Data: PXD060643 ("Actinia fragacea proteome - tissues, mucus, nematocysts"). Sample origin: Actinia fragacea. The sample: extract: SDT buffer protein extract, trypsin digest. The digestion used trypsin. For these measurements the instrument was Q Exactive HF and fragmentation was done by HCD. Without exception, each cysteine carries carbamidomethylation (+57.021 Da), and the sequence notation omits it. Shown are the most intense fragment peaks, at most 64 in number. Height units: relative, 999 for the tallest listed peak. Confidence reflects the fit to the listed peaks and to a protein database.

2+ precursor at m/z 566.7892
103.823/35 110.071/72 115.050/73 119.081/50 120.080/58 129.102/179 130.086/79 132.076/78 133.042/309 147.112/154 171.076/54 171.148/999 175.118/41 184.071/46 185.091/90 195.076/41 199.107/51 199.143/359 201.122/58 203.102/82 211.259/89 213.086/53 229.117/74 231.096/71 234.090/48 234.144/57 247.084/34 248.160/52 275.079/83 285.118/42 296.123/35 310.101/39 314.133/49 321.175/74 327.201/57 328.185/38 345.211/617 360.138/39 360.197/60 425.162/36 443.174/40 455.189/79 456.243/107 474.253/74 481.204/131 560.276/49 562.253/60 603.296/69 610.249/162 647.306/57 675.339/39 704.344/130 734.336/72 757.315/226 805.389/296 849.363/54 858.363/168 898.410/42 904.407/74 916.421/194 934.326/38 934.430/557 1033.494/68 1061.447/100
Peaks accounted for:
mz,ion
129.102,y1-18
130.086,y1-17
147.112,y1
171.148,a2
185.091,int TT-18
199.107,int PT
199.143,b2
201.122,int VE-28
203.102,int TT
213.086,int ET-18
229.117,int VE
231.096,int ET
248.160,y2
327.201,y3-18
328.185,b3
345.211,y3
360.138,int TEE
456.243,y4-18
474.253,y4
603.296,y5
704.344,y6
805.389,y7
916.421,y8-18
934.430,y8
1033.494,y9
Sequence: VVETTEEPTK
Estimated confidence: almost certain, 99%
Close rivals: -
Precursor error: -1.8 ppm
Explained intensity: 61%
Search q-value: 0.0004
Source protein: Alpha-adducin-like (LOC116291292, A0A6P8HNR1)
Protein positions: 499-508
Precursor neutral mass: 1131.564 Da
Residues whose order the peaks leave open: none